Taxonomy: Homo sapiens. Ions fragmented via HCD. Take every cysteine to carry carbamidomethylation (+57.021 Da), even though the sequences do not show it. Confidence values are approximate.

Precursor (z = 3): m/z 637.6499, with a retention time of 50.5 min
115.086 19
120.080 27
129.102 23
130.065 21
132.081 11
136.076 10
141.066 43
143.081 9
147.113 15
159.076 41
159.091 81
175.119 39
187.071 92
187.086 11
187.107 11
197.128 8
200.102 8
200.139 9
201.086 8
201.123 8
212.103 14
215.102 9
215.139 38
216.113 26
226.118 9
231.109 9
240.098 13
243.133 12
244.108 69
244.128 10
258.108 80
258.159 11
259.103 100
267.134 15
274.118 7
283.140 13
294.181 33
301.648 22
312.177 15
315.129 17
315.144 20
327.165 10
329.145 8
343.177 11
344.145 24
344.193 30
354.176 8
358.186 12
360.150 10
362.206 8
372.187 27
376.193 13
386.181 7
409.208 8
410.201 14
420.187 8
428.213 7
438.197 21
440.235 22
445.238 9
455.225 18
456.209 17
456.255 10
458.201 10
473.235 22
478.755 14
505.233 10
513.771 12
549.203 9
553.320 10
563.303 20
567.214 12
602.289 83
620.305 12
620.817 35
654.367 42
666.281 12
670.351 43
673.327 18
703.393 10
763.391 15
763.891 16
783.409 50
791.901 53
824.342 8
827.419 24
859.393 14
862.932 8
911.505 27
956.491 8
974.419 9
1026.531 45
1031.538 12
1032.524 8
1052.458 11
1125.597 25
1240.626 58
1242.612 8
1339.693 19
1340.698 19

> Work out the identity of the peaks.
m/z 175.12: y1 +R
m/z 312.18: y2 +H
m/z 440.24: y3 +Q
m/z 553.32: y4 +L
m/z 654.37: y5 +T
m/z 783.41: y6 +E
m/z 911.51: y7 +K
m/z 456.26: y7++
m/z 1026.53: y8 +D
m/z 513.77: y8++
m/z 1125.60: y9 +V
m/z 563.30: y9++
m/z 1240.63: y10 +D
m/z 620.82: y10++
m/z 1339.69: y11 +V
m/z 670.35: y11++
m/z 763.39: y12++ +W
m/z 791.90: y13++ +G
m/z 827.42: y14++ +A
m/z 862.93: y15++ +A
m/z 187.07: b2 +AD
m/z 258.11: b3 +A
m/z 329.15: b4 +A
m/z 240.10: b3-H2O
m/z 159.08: a2
m/z 115.09: internal-AA-CO
m/z 143.08: internal-AA
m/z 187.11: internal-VD-CO
m/z 197.13: internal-TL-H2O
m/z 200.10: internal-AAG
m/z 215.10: internal-VD
m/z 215.14: internal-TL
m/z 216.11: internal-GW-CO
m/z 244.11: internal-GW
m/z 244.13: internal-DK
m/z 315.13: internal-DAAG
m/z 315.14: internal-AGW
m/z 343.18: internal-GWV
m/z 386.18: internal-AAGW
m/z 458.20: internal-GWVD
m/z 159.09: immonium W
m/z 763.89: y12++ iso1
m/z 1340.70: y11 iso1

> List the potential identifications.
ADAAGWVDVDKETLQHR
Certainty: 99%

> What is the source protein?
Sulfide:quinone oxidoreductase, mitochondrial (SQOR, Q9Y6N5), residues 310 to 326.

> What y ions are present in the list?
y1, y2, y3, y4, y5, y6, y7, y8, y9, y10, y11, y12, y13, y14 and y15.

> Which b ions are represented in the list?
b2, b3 and b4.

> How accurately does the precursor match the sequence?
Error -0.2 ppm vs. calculated m/z 637.6500.